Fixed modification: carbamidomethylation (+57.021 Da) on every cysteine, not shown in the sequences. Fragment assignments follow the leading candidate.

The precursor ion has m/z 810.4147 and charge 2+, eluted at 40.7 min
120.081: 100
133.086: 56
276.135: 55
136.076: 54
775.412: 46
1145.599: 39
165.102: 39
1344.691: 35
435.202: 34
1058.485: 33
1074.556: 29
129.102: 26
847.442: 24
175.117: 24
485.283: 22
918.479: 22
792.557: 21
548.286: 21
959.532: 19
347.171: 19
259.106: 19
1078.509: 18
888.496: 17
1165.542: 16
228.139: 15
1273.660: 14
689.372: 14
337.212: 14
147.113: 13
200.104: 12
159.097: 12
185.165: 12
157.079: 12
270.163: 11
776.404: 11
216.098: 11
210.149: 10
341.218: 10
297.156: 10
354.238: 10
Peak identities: y1 +K = 147.11; y4 +CGA = 435.20; y5 +I = 548.29; y7 +NL = 775.41; y8 +I = 888.50; y9 +A = 959.53; y10 +D = 1074.56; y11 +A = 1145.60; y12 +Q = 1273.66; y13 +A = 1344.69; b2 +FQ = 276.14; b3 +A = 347.17; y1-H2O = 129.10; b2-NH3 = 259.11; internal QA = 200.10; internal INL = 341.22; imm(F) = 120.08
Proposed peptide: FQAQADAINLICGAK
Posterior probability: 99%
Mods: only the fixed ones
Formula: C70H114N20O22S
Explained intensity: 52%
Bond coverage: 10 of 14
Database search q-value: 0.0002
Precursor neutral mass: 1618.815 Da

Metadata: The sample: organism: Physcomitrella patens. The peptides result from digestion with trypsin. Acquired on Q Exactive.